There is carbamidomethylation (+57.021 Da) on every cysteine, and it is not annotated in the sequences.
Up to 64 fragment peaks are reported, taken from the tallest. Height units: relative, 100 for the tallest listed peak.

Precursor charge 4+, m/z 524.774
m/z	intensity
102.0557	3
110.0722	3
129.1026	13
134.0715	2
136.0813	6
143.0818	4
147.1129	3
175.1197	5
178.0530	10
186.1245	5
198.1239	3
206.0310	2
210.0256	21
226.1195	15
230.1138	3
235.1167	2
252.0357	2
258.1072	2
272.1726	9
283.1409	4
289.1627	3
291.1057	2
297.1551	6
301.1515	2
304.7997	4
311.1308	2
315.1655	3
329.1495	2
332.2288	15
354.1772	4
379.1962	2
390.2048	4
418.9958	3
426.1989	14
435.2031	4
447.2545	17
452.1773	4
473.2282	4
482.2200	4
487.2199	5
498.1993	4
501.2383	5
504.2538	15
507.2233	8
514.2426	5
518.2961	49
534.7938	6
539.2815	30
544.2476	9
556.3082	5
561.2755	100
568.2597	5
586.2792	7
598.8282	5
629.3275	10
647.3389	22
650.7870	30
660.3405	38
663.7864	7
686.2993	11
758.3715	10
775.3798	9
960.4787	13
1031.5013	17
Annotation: 147.1129 (y(1)), 332.2288 (y(3)), 447.2545 (y(4)), 518.2961 (y(5)), 647.3389 (y(6)), 775.3798 (y(7)), 960.4787 (y(9)), 1031.5013 (y(10)), 143.0818 (b(2)), 129.1026 (y(1)-H2O), 629.3275 (y(6)-H2O), 315.1655 (y(6)-H2O++), 758.3715 (y(7)-NH3), 379.1962 (y(7)-H2O++), 297.1551 (internal APQ), 301.1515 (internal DGK), 426.1989 (internal PQAE), 539.2815 (internal PQAEL), 102.0557 (imm. E)
Assignment: AAPQAELKQQAGQQEADGKK (highly likely)
Intensity explained: 38% | Bonds covered: 9 of 19 | Residues whose order the peaks leave open: P3-Q10, G12-Q13, G18-K19

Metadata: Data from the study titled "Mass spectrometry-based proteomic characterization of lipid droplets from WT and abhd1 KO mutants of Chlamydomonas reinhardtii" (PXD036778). Derived from Chlamydomonas reinhardtii. Sample conditions: material: isolated lipid droplets; treatment: nitrogen starvation; genotype: abhd1-1 knockout. Protease for the digest: trypsin. Which instrument? Q Exactive HF.